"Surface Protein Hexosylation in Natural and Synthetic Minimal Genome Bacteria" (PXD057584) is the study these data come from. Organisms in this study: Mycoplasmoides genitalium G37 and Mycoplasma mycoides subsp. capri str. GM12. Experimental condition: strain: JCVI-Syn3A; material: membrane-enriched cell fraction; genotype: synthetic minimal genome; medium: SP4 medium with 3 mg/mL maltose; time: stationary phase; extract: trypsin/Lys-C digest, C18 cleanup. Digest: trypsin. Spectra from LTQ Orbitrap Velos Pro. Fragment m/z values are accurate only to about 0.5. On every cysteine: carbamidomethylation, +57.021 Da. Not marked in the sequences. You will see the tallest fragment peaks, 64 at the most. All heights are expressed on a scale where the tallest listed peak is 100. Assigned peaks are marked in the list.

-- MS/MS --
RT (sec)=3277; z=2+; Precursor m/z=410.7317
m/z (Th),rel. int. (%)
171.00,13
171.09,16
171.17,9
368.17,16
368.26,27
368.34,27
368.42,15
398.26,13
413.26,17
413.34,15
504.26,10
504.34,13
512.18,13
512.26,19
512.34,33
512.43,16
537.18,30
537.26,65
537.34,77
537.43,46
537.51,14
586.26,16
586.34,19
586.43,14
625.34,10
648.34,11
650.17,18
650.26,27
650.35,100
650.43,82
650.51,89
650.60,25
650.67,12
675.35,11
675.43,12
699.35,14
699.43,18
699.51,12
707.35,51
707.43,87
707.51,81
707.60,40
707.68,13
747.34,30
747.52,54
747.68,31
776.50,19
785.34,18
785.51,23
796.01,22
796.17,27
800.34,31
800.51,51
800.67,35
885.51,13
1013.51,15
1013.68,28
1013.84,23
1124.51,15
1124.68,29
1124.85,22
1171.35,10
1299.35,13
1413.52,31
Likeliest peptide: no reliable match
Observed mass: 819.449 Da